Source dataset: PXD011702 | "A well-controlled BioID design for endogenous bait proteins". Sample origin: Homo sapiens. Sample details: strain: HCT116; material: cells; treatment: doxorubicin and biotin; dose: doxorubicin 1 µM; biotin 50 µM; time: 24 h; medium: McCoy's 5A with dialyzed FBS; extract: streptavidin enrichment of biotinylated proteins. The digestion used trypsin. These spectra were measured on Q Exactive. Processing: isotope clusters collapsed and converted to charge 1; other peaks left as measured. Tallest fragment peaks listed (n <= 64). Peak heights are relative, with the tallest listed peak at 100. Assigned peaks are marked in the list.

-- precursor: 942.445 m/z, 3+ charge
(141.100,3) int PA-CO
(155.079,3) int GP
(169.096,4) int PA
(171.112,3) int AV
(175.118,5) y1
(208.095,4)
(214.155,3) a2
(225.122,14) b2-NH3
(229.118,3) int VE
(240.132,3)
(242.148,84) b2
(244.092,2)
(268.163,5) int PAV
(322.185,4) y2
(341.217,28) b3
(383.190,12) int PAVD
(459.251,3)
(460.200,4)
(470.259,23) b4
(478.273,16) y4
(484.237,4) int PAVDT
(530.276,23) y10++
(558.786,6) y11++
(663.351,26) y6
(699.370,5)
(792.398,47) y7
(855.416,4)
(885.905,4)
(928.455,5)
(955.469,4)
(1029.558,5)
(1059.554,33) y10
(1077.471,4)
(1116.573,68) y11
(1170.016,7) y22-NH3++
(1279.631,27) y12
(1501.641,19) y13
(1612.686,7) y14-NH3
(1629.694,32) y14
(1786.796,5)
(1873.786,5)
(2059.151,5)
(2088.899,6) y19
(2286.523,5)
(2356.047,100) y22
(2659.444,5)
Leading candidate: LQVEPAVDTSGVQC[+119.0041]YGPGIEGQGVFR
How sure: 90%
Mods: cysteinylation on C14; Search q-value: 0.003; Taxon: Homo sapiens